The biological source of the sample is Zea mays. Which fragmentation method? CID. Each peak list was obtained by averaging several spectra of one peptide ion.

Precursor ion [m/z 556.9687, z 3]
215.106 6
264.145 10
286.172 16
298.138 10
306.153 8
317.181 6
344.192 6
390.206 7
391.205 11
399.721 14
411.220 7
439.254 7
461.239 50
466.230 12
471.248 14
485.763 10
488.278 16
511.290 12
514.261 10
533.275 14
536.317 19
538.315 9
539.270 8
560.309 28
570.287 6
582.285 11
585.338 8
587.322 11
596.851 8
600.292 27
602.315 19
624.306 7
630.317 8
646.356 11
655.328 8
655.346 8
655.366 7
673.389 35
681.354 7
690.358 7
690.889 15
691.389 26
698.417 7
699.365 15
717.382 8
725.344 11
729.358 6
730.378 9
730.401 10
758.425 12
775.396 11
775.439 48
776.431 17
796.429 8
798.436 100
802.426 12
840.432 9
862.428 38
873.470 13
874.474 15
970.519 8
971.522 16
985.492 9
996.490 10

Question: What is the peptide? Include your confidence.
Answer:
1. SGQVVEVPAELVAAGSR - confident

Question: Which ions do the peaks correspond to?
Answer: y5 = 461.239; y7 = 673.389; y6 = 560.309; b6 = 600.292; b7 = 699.365; b5 = 471.248; y9 = 873.470; y8 = 802.426; b6-H2O = 582.285; y10(2+) = 485.763; b10 = 996.490; internal-PAE = 298.138; y10 = 970.519; b7-H2O = 681.354; internal-PAEL = 411.220; y4 = 390.206

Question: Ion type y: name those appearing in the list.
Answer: y4, y5, y6, y7, y8, y9 and y10.